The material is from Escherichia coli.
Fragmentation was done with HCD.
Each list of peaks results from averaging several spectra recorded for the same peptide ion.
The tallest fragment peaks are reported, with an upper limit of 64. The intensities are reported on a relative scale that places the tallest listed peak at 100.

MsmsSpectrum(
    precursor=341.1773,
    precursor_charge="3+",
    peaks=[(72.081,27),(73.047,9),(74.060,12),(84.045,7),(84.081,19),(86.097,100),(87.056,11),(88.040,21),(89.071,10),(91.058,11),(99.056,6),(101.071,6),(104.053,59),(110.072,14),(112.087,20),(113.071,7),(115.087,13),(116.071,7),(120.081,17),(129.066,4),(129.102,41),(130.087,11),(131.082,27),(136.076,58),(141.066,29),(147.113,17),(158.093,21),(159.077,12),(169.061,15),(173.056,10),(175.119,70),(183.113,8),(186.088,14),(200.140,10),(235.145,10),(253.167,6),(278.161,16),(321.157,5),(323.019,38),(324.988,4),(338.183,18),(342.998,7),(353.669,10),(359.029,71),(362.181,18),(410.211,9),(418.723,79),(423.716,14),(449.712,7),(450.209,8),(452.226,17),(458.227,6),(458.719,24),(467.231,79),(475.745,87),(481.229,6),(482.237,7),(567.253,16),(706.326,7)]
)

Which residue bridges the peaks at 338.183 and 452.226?
Here the gap is 114.043, a match for asparagine (N) with its residue mass of 114.043.

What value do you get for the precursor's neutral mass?
1020.510 Da. Working: subtract the proton mass 1.00728 from the m/z, then multiply by 3.

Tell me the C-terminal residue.
Arginine [R].

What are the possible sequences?
ANLRDNYR
Estimated probability: 0.99
Also possible: none close

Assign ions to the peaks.
- 86.10: imm(L/I)
- 87.06: imm(N)
- 88.04: imm(D)
- 112.09: imm(R-17)
- 136.08: imm(Y)
- 158.09: a2
- 169.06: b2-17
- 175.12: y1
- 186.09: b2
- 321.16: y2-17
- 338.18: y2
- 353.67: y5-17^2+
- 362.18: y5^2+
- 410.21: y6-17^2+
- 418.72: y6^2+
- 452.23: y3
- 467.23: y7-17^2+
- 475.75: y7^2+
- 567.25: y4
- 706.33: y5-17

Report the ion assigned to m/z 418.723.
At m/z 418.723 the ion is y6^2+, which denotes the last 6 residues (LRDNYR), charge 2+.